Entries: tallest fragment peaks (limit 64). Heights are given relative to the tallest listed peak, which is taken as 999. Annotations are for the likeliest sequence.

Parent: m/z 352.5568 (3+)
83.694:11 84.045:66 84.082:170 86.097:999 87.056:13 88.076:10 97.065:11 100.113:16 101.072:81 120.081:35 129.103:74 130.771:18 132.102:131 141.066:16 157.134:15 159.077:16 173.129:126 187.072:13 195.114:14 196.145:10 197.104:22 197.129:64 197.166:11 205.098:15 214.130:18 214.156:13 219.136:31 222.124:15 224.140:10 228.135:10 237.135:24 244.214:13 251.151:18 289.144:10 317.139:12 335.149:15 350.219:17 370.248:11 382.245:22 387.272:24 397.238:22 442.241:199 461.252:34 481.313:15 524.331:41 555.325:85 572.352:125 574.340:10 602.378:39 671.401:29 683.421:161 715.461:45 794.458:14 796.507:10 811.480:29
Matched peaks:
132.102	y1+ +I
214.130	b2+ +GR
442.241	b4+ +ID
555.325	b5+ +I
683.421	b6+ +K
811.480	b7+ +Q
197.104	b2-NH3+
794.458	b7-NH3+
397.238	b7-H2O++
370.248	int(IKQ)
84.045	imm Q-NH3
84.082	imm K-NH3
86.097	imm L/I
101.072	imm Q
Hits:
1. GRIDIKQLI | 99%
Modifications: none | Intensity explained: 65% | Bonds covered: 6 of 8 | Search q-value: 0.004 | Order not shown by the fragments: G1-R2, I3-D4

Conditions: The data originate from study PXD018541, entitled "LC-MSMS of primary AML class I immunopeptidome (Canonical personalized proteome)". The biological source of the sample is Homo sapiens. Recorded for this sample: material: leukemic blasts; clinical group: acute myeloid leukemia; extract: MHC class I peptides. No protease digestion was performed before the peptides were measured. The instrument was Q Exactive HF.